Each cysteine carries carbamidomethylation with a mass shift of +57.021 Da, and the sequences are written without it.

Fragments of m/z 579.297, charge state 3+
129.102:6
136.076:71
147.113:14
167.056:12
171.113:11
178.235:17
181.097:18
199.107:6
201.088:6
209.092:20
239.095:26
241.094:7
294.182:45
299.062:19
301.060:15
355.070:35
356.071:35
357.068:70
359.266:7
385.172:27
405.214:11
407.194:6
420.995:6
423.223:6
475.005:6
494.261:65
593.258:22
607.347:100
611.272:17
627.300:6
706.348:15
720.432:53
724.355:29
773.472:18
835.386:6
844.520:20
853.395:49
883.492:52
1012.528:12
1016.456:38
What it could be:
#1 EPPTGEIEYLLAEFK, confident
Elemental formula: C81H122N16O26 | Calculated mass: 1734.8716 Da | Backbone bonds with an ion: 9 of 14 | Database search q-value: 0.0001
Matched peaks:
y_1	147.11
y_2	294.18
y_3	423.22
y_4	494.26
y_5	607.35
y_6	720.43
y_7	883.49
y_8	1012.53
b_6	611.27
b_7	724.36
b_8	853.40
b_9	1016.46
y_1-18	129.10
y_3-18	405.21
b_2-18	209.09
b_4-18	407.19
b_6-18	593.26
b_7-18	706.35
b_8-18	835.39
a_2	199.11
internal AE	201.09
internal PTGE	385.17
internal PTGEIE	627.30
Imm-Y	136.08

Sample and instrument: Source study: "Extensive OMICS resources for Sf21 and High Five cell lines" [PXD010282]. The study's record names Spodoptera frugiperda and Trichoplusia ni. Sample conditions: strain: High Five; material: cells; extract: tryptic peptides, high pH reversed-phase prefractionated; method: MaxQuant Andromeda peak list, HCD FTMS. The proteins were cleaved with trypsin. Note that fragments of known charge are reported as if singly charged.